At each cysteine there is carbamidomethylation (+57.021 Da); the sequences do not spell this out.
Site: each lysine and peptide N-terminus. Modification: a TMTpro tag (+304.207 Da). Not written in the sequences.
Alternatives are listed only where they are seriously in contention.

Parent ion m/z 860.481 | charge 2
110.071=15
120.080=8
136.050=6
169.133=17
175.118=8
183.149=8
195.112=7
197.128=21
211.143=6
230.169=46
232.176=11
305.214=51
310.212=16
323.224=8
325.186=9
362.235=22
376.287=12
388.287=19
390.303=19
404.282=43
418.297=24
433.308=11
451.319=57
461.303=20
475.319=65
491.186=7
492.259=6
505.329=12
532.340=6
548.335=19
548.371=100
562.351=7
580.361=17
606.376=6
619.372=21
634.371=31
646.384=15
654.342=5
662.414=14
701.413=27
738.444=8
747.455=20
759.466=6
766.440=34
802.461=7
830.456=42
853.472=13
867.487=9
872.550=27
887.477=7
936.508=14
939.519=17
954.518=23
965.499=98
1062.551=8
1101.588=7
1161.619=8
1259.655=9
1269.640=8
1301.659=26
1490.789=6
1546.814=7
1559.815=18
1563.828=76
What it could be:
#1 GVSAFSTWEK (prob. 99%)
Mods: only the fixed ones
Calculated monoisotopic mass: 1718.9489 Da
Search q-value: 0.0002
Measured neutral mass: 1718.947 Da
Identified fragments:
y1	451.319
y2	580.361
y4	867.487
y6	1101.588
y8	1259.655
b1	362.235
b2	461.303
b3	548.335
b4	619.372
b5	766.440
b6	853.472
b7	954.518
b9	1269.640
y2-H2O	562.351
b7-H2O	936.508
a2	433.308
a5	738.444
F immonium	120.080
cleaved tag	305.214

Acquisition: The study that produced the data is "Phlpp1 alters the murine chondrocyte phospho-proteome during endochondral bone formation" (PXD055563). Taxonomy: Mus musculus. Sample conditions: material: chondrocytes; extract: total protein (unenriched); fraction: 01. Proteins were subjected to digestion with trypsin. Acquired on Orbitrap Fusion Lumos.